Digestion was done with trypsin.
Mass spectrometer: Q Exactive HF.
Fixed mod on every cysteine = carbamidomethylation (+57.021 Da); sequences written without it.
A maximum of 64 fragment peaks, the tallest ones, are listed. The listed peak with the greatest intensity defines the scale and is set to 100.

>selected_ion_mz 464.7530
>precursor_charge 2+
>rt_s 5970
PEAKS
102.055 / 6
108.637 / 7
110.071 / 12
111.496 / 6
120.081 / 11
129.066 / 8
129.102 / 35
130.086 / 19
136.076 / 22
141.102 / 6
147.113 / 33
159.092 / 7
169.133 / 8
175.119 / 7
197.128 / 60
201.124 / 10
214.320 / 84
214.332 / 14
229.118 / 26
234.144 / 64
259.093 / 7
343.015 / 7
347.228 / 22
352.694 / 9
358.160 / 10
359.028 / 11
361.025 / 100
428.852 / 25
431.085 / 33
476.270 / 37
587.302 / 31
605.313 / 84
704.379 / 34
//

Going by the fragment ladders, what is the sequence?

From precursor m/z 464.7530 and charge 2+, the neutral mass comes to 927.491 Da.

The y series goes from the C-terminus, and its starting value is water plus a proton (19.018):
y1 147.113: +128.095 = K
y2 234.144: +87.031 = S
y3 347.228: +113.084 = L/I
y4 476.270: +129.042 = E
y5 605.313: +129.043 = E
y6 704.379: +99.066 = V
Beyond the last y ion, up to the whole peptide (MH+): 224.12 = a gap, not read here

These singly charged ions give only part of the sequence: [gap 224.12]VEELSK. I and L are not distinguished.

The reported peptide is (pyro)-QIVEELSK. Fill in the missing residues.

(pyro)-QI weighs 224.116, for the gap of 224.12.
Its calculated mass is 927.491 Da, and the precursor gives 927.491.

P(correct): 99%
Fragment ions: imm(E) = 102.055, y1-H2O = 129.102, y1-NH3 = 130.086, y1 = 147.113, a2 = 197.128, internal-LS = 201.124, internal-VE = 229.118, y2 = 234.144, internal-EE = 259.093, y3 = 347.228, y6 2+ = 352.694, internal-VEE = 358.160, y4 = 476.270, y5-H2O = 587.302, y5 = 605.313, y6 = 704.379